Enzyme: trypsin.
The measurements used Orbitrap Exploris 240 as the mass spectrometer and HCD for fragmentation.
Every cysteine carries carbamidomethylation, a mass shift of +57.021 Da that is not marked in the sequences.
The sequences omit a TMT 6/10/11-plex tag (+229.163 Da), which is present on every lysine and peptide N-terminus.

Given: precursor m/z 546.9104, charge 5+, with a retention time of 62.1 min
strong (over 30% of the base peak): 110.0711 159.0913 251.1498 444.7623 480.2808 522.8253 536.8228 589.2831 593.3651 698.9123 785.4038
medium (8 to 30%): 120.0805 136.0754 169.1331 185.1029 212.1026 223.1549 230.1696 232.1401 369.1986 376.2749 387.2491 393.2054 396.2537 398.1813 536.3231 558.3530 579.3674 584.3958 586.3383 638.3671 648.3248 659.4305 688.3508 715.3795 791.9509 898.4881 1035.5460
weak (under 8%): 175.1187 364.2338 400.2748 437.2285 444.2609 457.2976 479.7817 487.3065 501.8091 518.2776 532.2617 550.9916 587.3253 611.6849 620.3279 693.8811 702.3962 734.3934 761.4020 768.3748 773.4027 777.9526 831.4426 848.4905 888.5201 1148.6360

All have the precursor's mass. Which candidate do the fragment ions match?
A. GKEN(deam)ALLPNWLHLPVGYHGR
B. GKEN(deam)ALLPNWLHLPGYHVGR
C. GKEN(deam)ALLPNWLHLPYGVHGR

A, which is GKEN(deam)ALLPNWLHLPVGYHGR. The b and y ions that match come to 24 for A, 20 for B and 22 for C.

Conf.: confident
Identified fragments: {"110.0711": "immonium H", "136.0754": "immonium Y", "159.0913": "immonium W", "175.1187": "y1", "185.1029": "y3++", "212.1026": "internal-PN", "223.1549": "internal-LH-CO", "230.1696": "cleaved tag", "232.1401": "y2", "251.1498": "internal-LH", "364.2338": "internal-LHL", "369.1986": "y3", "387.2491": "b3++", "393.2054": "y7++", "398.1813": "internal-PNW", "437.2285": "internal-WLH", "444.7623": "b4++", "480.2808": "b5++", "487.3065": "internal-KE", "518.2776": "y9++", "532.2617": "y4", "536.8228": "b6++", "589.2831": "y5", "593.3651": "b7++", "611.6849": "b12+++", "648.3248": "internal-PNWLH", "688.3508": "y6", "698.9123": "b9++", "768.3748": "y7-NH3", "773.4027": "y13++", "785.4038": "y7", "791.9509": "b10++", "848.4905": "b11++", "888.5201": "b4", "898.4881": "y8", "1035.5460": "y9", "1148.6360": "y10"}